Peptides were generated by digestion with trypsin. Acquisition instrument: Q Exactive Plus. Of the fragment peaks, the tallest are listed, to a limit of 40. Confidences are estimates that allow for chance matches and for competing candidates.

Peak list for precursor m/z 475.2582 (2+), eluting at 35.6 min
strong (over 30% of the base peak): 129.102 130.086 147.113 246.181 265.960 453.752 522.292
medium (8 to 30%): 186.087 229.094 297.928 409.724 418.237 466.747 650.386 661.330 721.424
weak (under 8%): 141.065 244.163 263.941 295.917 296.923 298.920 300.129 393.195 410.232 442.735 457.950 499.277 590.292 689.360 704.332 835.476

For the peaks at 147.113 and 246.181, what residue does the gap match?
Peak-to-peak difference 99.068; matches valine (V), residue mass 99.068.

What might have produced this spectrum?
{"(+43.01)-ANAKFEVK": "90%"}

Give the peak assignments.
ion	m/z
y1	147.113
y2	246.181
y4	522.292
y5	650.386
y6	721.424
y7^2	418.237
b2	229.094
b3	300.129
b6	704.332
y1-H2O	129.102
y1-NH3	130.086
y7-NH3^2	409.724
p-NH3^2	466.747
internal NA	186.087

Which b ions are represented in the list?
b2, b3 and b6.